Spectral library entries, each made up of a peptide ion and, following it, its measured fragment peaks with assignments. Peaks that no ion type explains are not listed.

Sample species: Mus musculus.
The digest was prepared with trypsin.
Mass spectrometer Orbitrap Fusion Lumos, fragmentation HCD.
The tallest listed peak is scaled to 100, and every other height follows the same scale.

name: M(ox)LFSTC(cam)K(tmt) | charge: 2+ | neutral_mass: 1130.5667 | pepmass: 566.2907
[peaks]
> 724.386 100 y4
> 233.132 98 a2
> 871.454 73 y5
> 536.306 54 y2
> 637.354 46 y3
> 261.127 36 b2
> 376.276 34 y1
> 230.170 29 tag ion
> 120.081 25 immonium F
> 344.197 24 b3-CH4SO
> 408.195 24 b3
> 197.128 15 b2-CH4SO
> 984.537 7 y6
> 853.443 7 y5-H2O
> 706.375 6 y4-H2O
> 207.113 4 int FS-CO
> 390.185 3 b3-H2O
> 235.108 3 int FS
> 619.343 2 y3-H2O
> 133.043 2 immonium C(cam)
> 353.691 2 y4-H2O 2+
//
Chance of being right: 99%

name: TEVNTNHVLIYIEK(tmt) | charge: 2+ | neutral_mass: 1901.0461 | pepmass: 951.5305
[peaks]
> 781.465 100 y4
> 1007.633 97 y6
> 894.549 58 y5
> 376.276 51 y1
> 505.318 46 y2
> 230.170 43 tag ion
> 618.402 42 y3
> 1106.701 38 y7
> 796.358 35 b7
> 231.097 33 b2
> 768.363 25 a7
> 895.425 19 b8
> 1008.510 15 b9
> 216.098 12 int NT
> 1243.760 12 y8
> 252.109 11 int NH
> 203.103 10 a2
> 351.177 10 int NHV
> 867.432 9 a8
> 209.140 9 int HV-CO
> 353.157 9 int TNH
> 878.399 8 b8-NH3
> 330.166 8 b3
> 237.134 8 int HV
> 779.332 8 b7-NH3
> 778.347 7 b7-H2O
> 527.246 7 b5-H2O
> 1121.595 6 b10
> 467.199 6 int NTNH
> 444.209 6 b4
> 487.307 6 y2-H2O
> 390.239 6 int LIY
> 545.256 5 b5
> 452.225 5 int TNHV
> 136.076 5 immonium Y
> 877.415 5 b8-H2O
> 214.119 5 int VN
> 213.160 5 int VL
> 464.261 5 int NHVL
> 350.219 5 int HVL
> 227.175 5 int LI
> 659.298 5 b6
> 1357.799 4 y9
//
Chance of being right: 99%